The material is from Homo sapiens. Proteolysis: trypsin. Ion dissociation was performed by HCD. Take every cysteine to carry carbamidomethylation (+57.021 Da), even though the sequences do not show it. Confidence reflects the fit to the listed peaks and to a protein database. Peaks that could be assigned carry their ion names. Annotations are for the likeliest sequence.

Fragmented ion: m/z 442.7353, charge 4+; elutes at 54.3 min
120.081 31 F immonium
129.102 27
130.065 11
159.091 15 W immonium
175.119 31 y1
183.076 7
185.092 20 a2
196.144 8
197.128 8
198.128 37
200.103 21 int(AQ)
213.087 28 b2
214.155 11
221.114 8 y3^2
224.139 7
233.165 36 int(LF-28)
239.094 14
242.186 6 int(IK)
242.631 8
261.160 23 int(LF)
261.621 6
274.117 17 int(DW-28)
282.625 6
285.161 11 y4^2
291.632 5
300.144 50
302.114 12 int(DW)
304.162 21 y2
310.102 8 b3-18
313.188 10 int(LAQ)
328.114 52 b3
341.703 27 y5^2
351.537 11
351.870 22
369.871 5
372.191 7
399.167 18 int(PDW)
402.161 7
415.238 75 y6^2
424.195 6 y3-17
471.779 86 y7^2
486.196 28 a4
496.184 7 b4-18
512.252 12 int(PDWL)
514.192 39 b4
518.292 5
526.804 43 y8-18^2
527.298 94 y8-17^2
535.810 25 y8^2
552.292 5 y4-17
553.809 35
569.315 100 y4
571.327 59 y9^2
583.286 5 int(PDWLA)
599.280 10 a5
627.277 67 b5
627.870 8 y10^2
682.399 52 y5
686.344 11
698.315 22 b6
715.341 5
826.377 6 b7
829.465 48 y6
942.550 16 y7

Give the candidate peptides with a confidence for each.
DPDWLAQLFIKHER
Chance of being right: 0.95
Other candidates: none found

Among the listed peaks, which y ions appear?
y1, y2, y3, y4, y5, y6, y7, y8, y9 and y10.